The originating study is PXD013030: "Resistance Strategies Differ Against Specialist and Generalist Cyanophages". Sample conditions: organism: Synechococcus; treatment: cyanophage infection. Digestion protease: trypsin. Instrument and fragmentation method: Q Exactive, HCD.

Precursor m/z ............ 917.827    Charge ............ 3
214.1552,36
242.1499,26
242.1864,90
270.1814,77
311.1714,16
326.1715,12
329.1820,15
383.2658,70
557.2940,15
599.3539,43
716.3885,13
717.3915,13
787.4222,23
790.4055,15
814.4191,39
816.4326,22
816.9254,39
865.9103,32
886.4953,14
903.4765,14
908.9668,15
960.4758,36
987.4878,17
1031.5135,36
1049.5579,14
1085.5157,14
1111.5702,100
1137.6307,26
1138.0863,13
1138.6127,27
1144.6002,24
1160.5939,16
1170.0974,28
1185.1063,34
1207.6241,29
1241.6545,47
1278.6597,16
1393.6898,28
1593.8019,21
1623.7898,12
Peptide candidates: {"(+57.02)-LVLFPGLSADSAEKEPGGDLVPANAVK": "very low"}
Precursor neutral mass: 2750.459 Da
Peak annotations: 242.1864 a2, 270.1814 b2, 311.1714 internal AEK-H2O, 329.1820 internal AEK, 383.2658 b3, 599.3539 y6, 790.4055 y24+++, 1111.5702 y23++, 1137.6307 y12, 1185.1063 y24++, 1241.6545 y25++